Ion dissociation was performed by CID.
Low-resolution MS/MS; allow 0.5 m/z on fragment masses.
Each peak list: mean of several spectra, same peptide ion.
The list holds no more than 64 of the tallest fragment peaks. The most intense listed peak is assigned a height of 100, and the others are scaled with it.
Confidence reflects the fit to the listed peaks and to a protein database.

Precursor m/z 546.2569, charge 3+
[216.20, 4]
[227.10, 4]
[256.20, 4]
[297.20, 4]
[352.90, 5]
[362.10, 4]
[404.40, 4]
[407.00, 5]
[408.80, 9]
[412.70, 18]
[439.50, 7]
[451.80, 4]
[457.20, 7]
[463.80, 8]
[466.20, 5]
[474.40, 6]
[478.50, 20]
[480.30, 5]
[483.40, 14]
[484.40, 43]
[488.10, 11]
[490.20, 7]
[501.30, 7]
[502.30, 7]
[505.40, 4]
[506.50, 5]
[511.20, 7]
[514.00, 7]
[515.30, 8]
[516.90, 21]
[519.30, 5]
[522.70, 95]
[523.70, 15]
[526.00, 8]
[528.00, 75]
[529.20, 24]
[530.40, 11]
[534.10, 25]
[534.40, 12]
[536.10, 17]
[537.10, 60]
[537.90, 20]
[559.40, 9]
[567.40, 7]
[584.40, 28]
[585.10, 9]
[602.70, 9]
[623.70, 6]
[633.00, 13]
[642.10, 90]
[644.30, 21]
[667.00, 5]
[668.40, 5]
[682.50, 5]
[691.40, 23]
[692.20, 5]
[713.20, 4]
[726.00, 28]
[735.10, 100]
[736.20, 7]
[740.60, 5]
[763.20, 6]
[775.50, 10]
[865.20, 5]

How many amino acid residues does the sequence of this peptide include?
16 residues in total.

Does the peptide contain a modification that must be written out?
No modifications to list.

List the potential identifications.
APSVDTTSSSHSFSAR - secure

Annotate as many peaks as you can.
b3 = 256.20 | y4 = 480.30 | y9 2+ = 483.40 | y15 3+ = 522.70 | y10 2+ = 534.10 | b11 2+ = 536.10 | y5 = 567.40 | y11 2+ = 584.40 | y12-H2O 2+ = 633.00 | y12 2+ = 642.10 | y13 2+ = 691.40 | y14-H2O 2+ = 726.00 | y14 2+ = 735.10

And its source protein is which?
SWI/SNF chromatin-remodeling complex subunit snf22 (snf22, O94421), residues 245 to 260.